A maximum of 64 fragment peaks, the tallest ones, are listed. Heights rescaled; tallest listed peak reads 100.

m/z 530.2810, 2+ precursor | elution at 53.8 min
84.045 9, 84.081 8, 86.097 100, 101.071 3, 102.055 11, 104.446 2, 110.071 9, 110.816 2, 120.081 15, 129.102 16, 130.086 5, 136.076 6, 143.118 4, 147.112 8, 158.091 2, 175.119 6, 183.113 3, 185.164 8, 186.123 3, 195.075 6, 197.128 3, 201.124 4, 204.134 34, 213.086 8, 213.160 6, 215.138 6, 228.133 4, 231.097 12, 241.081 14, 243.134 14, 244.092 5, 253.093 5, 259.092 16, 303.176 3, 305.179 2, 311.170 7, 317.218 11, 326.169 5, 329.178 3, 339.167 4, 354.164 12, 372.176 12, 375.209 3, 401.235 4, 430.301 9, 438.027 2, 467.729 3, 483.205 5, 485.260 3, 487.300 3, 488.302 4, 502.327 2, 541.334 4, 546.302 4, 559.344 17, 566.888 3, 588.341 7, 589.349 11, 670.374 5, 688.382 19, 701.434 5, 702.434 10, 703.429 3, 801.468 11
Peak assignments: y1 = 147.112, y2 = 204.134, y3 = 317.218, y4 = 430.301, y5 = 559.344, y6 = 688.382, y7 = 801.468, y7++ = 401.235, b2 = 259.092, b3 = 372.176, y1-H2O = 129.102, y1-NH3 = 130.086, y2-H2O = 186.123, y5-H2O = 541.334, y6-H2O = 670.374, b2-H2O = 241.081, b3-H2O = 354.164, b4-H2O = 483.205, a1 = 102.055, a2 = 231.097, int EL-CO = 215.138, int EL = 243.134, int LEEL = 485.260, imm E-H2O = 84.045, imm K-NH3 = 84.081, imm L/I = 86.097
Sequence: EELEELIGK
Confidence: confident
Modifications: none | Calculated mass: 1058.5496 Da | Error: -2.0 ppm | Explained intensity: 66% | Bond coverage: 7 of 8 | Stretches of unproven order: none
Probable second peptide in the scan: EGGLLTLAGAR (2+), giving y1 = 175.119, b3 = 244.092, y3 = 303.176, y5 = 487.300, y6 = 588.341

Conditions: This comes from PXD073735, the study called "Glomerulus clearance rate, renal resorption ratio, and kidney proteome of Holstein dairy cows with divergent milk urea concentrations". Material from Bos taurus was analysed. Sample details: strain: German Holstein; material: kidney cortex and medulla; medium: total mixed ration, 15% crude protein. Digestion: trypsin. The peptides were measured on Q Exactive HF.